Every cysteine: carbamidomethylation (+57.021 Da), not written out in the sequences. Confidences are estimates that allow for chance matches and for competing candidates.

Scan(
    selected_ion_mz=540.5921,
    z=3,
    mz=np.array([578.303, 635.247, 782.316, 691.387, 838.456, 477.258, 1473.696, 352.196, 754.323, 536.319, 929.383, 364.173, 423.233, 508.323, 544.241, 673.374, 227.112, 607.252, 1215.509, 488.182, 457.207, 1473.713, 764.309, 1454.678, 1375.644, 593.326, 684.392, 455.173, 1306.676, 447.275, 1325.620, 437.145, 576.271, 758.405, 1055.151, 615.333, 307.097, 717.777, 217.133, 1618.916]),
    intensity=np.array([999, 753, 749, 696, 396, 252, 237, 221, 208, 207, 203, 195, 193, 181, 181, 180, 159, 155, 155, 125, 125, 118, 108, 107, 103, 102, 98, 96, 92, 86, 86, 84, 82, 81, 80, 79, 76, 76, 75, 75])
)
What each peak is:
  227.112 y2
  364.173 y3
  477.258 y4
  578.303 y5
  691.387 y6
  838.456 y7
  1375.644 y11
  635.247 b5
  782.316 b6
  929.383 b7
  673.374 y6-H2O
  1454.678 y12-H2O
  457.207 b4-H2O
  764.309 b6-H2O
  217.133 a2
  607.252 a5
  754.323 a6
  352.196 int. TLH
  423.233 int. TLHA
  437.145 int. ECF
  455.173 int. CFF
  488.182 int. PTEC
Peptide: FPTECFFLTLHAH
Estimated probability: 0.98
Mods: only the fixed ones
Precursor error: -3.6 ppm
Explained intensity: 75%
Termini: one end was not made by the enzyme

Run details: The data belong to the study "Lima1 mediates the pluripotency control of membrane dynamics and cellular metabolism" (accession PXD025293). The specimen is from Mus musculus. Conditions of this sample: treatment: proximity-dependent biotinylation of Lima1 interactors; extract: anti-biotin antibody enrichment of biotinylated peptides. Peptides were produced with trypsin as the protease. For these measurements the instrument was timsTOF Pro. Multiply charged fragments may be listed at their singly charged m/z, since the data were charge-deconvoluted.